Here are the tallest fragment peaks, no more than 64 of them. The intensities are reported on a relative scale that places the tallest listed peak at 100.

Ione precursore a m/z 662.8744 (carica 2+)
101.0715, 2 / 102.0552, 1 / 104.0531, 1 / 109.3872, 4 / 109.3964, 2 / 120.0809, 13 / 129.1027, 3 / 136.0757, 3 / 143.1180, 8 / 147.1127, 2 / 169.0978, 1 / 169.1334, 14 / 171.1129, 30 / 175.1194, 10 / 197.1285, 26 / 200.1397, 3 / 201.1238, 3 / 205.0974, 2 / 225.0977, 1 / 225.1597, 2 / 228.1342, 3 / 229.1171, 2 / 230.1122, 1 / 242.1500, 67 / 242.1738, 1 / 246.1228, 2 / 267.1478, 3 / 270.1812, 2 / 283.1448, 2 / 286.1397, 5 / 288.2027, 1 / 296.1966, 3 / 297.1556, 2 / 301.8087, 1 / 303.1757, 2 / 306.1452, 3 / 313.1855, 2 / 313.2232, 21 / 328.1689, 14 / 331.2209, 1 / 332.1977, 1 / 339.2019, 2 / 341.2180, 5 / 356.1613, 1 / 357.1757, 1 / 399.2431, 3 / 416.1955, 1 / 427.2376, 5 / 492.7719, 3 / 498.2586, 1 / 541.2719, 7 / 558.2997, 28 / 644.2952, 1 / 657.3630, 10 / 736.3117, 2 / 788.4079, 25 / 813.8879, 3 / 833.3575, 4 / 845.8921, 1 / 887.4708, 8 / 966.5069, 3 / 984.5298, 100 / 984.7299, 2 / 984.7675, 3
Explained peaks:
m/z 101.07: Q immonium
m/z 104.05: M immonium
m/z 143.12: a2
m/z 169.10: int(PA)
m/z 169.13: int(VP-28)
m/z 171.11: b2
m/z 175.12: y1
m/z 197.13: int(VP)
m/z 228.13: int(GAV)
m/z 242.15: b3
m/z 296.20: int(VPV)
m/z 297.16: int(PAQ)
m/z 313.22: a4
m/z 328.17: int(PVM)
m/z 341.22: b4
m/z 427.24: int(VPVM)
m/z 492.77: y9^2
m/z 541.27: y5-17
m/z 558.30: y5
m/z 657.36: y6
m/z 788.41: y7
m/z 887.47: y8
m/z 984.53: y9
Best candidate: IGAVPVMVPAQSR
Probability: 99%
Modifications: none; Molecular formula: C58H101N17O16S; Backbone bonds with an ion: 8 of 12; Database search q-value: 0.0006; Measured neutral mass: 1323.734 Da; Residues the ladder does not order: I1-G2, P9-S12

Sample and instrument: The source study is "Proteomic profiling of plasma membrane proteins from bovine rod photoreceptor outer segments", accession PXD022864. Species listed for the study: Bos taurus and Mus musculus. Sample conditions: material: retina serial section; section number: 5. Proteins were proteolysed with trypsin. Fragmentation was carried out by HCD, with Q Exactive HF as the instrument.